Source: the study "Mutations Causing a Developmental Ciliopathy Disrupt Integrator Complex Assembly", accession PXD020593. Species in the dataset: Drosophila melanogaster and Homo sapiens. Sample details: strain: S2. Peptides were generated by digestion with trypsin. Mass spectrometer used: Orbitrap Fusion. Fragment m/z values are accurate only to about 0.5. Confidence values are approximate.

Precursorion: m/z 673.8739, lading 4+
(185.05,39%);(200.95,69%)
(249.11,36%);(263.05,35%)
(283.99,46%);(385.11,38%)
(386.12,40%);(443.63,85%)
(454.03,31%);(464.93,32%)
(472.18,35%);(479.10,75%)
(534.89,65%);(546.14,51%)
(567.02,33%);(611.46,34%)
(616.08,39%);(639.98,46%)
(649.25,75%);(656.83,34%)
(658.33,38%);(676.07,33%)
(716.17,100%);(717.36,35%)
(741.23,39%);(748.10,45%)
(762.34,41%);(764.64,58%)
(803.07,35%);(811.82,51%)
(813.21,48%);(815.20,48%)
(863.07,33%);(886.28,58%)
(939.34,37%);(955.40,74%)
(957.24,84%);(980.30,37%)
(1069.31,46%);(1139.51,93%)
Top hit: KIQDC(cam)AVAALAEALVALDVSVIHSAK
Confidence: good
Modifications: carbamidomethylation on C5; Explained intensity: 46%; Cleavages seen: 11 of 25; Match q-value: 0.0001
Labelled peaks:
443.63	b8 2+
479.10	b9 2+
676.07	y13 2+
716.17	b6
717.36	b6 M+1
741.23	y7
811.82	y16 2+
813.21	b16 2+
815.20	b7
886.28	b8
939.34	y19 2+ or b9-H2O
955.40	y9
957.24	b9
1069.31	b21 2+
1139.51	y11